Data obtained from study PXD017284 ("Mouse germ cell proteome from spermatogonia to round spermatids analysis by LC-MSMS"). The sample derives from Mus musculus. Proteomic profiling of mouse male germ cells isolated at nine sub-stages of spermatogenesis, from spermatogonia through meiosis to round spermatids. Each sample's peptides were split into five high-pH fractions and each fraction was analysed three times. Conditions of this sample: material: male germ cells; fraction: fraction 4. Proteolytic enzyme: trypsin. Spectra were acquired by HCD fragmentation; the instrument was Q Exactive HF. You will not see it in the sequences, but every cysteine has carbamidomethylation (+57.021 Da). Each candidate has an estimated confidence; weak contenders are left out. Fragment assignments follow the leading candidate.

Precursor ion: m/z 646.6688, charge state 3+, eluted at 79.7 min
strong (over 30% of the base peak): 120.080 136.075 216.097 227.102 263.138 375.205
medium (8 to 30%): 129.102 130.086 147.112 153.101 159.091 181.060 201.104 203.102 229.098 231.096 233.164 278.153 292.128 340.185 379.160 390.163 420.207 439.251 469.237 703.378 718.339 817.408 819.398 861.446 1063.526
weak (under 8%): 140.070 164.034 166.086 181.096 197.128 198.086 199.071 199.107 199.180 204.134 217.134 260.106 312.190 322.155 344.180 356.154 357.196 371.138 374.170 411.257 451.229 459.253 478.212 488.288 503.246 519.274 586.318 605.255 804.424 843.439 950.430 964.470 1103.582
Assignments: {"y1": 147.112, "y2": 278.153, "y3": 375.205, "y4": 488.288, "y7": 703.378, "y8": 804.424, "y9": 861.446, "b2": 216.097, "b3": 379.160, "b5": 605.255, "b6": 718.339, "b7": 817.408, "b8": 964.470, "y1-H2O": 129.102, "y1-NH3": 130.086, "y3-H2O": 357.196, "y9-H2O": 843.439, "y11-H2O": 1103.582, "b2-H2O": 198.086, "b2-NH3": 199.071, "internal PE-CO": 199.107, "internal PM-CO": 201.104, "internal PE": 227.102, "internal PM": 229.098, "internal QY": 292.128, "internal PEI": 340.185, "internal YPE": 390.163, "internal PEIV": 439.251, "internal YPEI": 503.246, "internal PEIVF": 586.318, "imm(F)": 120.080, "imm(Y)": 136.075}
Possible sequences:
1. SQYPEIVFLGTGSAIPMK | 99%
Modifications: none
Molecular formula: C89H140N20O26S
Theoretical neutral mass: 1936.9968 Da
Cleavages seen: 13 of 17
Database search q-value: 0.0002
From protein: Zinc phosphodiesterase ELAC protein 2 (Elac2, Q80Y81)
Organism: Mus musculus
Residues the ladder does not order: S1-Q2, P4-E5, G12-A14